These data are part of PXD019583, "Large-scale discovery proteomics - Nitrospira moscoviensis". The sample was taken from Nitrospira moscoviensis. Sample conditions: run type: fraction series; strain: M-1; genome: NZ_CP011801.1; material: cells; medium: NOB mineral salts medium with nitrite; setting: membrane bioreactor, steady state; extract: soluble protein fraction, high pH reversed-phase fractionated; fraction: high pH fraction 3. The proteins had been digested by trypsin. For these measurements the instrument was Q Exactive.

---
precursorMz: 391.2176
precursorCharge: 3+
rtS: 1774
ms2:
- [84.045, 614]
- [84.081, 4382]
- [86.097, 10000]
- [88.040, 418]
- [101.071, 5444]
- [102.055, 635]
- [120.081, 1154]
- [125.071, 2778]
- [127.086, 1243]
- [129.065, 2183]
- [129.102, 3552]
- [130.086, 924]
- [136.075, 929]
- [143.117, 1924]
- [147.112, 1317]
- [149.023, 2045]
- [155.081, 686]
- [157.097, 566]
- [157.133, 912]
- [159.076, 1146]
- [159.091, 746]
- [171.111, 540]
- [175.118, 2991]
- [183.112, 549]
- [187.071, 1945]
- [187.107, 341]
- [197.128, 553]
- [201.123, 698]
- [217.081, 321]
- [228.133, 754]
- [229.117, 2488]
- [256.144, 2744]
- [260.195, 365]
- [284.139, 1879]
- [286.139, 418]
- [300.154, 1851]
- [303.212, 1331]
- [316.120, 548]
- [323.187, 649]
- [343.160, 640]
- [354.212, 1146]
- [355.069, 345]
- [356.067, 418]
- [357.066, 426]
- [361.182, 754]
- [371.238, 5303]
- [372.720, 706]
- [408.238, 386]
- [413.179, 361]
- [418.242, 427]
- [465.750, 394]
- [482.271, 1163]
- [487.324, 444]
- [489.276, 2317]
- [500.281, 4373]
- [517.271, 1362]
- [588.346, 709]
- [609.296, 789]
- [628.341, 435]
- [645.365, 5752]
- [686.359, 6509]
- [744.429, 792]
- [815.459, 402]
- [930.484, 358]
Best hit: GALDAVGVADRK
ID confidence: 99%
Close rivals: nothing close
Modifications: none | Molecular formula: C49H86N16O17 | Calculated mass: 1170.6357 Da | Mass error: -4.0 ppm | Share of listed intensity explained: 46% | Backbone bonds with an ion: 10 of 11 | Taxon: Nitrospira moscoviensis | Measured neutral mass: 1170.631 Da
Matched peaks: 86.097: immonium L/I; 645.365: y6; 101.071: a2; 84.081: immonium K-NH3; 129.102: y1-H2O; 489.276: y4; 129.065: b2; 300.154: internal ALD; 303.212: y2; 147.112: y1; 130.086: y1-NH3; 744.429: y7; 228.133: internal AVG; 588.346: y5; 372.720: y7^2; 323.187: y6^2; 343.160: internal DAVG; 628.341: y6-NH3; 418.242: y3; 286.139: internal DAV; 88.040: immonium D; 815.459: y8; 465.750: y9^2; 408.238: y8^2; 930.484: y9